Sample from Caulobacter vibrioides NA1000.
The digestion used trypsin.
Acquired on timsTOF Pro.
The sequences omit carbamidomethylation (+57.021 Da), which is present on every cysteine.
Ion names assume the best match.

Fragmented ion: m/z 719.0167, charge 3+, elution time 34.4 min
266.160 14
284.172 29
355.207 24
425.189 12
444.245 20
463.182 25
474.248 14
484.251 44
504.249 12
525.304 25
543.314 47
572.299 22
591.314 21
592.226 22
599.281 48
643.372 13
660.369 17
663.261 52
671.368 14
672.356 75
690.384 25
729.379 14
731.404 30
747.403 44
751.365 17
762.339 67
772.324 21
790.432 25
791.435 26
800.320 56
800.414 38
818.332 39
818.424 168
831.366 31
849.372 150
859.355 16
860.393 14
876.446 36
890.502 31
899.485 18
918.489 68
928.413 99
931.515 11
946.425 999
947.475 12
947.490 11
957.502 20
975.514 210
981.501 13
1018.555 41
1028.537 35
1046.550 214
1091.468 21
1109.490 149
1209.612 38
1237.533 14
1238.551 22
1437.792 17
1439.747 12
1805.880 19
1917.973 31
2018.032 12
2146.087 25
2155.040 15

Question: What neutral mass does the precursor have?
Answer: 2154.028 Da, obtained as 3 × (m/z − 1.00728).

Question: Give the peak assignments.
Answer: 284.17 = y(2) +HK | 355.21 = y(3) +A | 484.25 = y(4) +E | 599.28 = y(5) +D | 762.34 = y(6) +Y | 849.37 = y(7) +S | 425.19 = y(7) 2+ | 946.43 = y(8) +P | 1109.49 = y(9) +Y | 444.25 = b(4) | 543.31 = b(5) +V | 672.36 = b(6) +E | 918.49 = b(8) +FV | 975.51 = b(9) +G | 1046.55 = b(10) +A | 1209.61 = b(11) +Y | 266.16 = y(2)-H2O | 831.37 = y(7)-H2O | 928.41 = y(8)-H2O | 1091.47 = y(9)-H2O | 525.30 = b(5)-H2O | 957.50 = b(9)-H2O | 1028.54 = b(10)-H2O | 890.50 = a(8) | 1018.56 = a(10) | 2155.04 = precursor | 463.18 = internal-PSYD | 592.23 = internal-PSYDE | 663.26 = internal-PSYDEA

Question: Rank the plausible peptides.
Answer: DLSKVEFVGAYPSYDEAHK [99%]

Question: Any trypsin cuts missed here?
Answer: Yes, 1: after K4.

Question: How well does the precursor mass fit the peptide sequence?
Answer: The mass error is +0.6 ppm, as the calculated m/z is 719.0163.

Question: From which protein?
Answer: Inositol monophosphatase (CCNA_00309, A0A0H3C6H7), residues 28 to 46.

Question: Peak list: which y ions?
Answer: y2, y3, y4, y5, y6, y7, y8 and y9.